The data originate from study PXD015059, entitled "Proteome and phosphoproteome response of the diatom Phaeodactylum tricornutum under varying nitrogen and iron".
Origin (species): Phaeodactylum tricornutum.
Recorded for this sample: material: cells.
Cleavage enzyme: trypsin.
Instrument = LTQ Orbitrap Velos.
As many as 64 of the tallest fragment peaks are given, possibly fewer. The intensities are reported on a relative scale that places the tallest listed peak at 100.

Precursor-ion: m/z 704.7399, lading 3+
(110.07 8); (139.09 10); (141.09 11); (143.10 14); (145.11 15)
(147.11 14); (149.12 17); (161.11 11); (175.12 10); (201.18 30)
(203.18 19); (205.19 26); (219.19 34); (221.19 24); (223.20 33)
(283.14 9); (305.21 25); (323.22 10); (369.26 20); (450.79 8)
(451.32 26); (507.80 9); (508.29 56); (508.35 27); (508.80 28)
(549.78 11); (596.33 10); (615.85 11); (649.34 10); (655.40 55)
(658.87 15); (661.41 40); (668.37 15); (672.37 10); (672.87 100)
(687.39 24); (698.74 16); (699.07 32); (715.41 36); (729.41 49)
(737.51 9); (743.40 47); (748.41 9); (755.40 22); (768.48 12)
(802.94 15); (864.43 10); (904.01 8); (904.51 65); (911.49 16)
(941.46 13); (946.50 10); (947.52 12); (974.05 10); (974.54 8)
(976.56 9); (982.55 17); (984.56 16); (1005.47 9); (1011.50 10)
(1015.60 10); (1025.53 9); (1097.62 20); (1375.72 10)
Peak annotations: y1 at 451.32; y3 at 655.40; y4 at 768.48; y8 at 1097.62; y10 at 1375.72; b1 at 737.51; b1²⁺ at 369.26; b2²⁺ at 450.79; b3 at 1015.60; b6²⁺ at 615.85; b7²⁺ at 672.87; b8²⁺ at 729.41; b9²⁺ at 802.94; precursor-H2O³⁺ at 698.74; precursor-NH3³⁺ at 699.07; tag ion at 305.21
Call: (+304.21)-K(+304.21)YDGTGNIFGK(+304.21)
Certainty: confident, 99%
PTMs: an iTRAQ 8-plex tag on the N-terminus, an iTRAQ 8-plex tag on K1 and an iTRAQ 8-plex tag on K11
Molecular formula: C75[13C]21H154N23[15N]3O26
Monoisotopic mass: 2111.2143 Da
Mass error: -7.8 ppm
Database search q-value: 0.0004
From protein: Uncharacterized protein (PTTT1_LOCUS38494, A0A8J9X6N9)
Protein's organism: Phaeodactylum tricornutum
Observed mass: 2111.198 Da
Order not fixed by the main ion series: G4-G6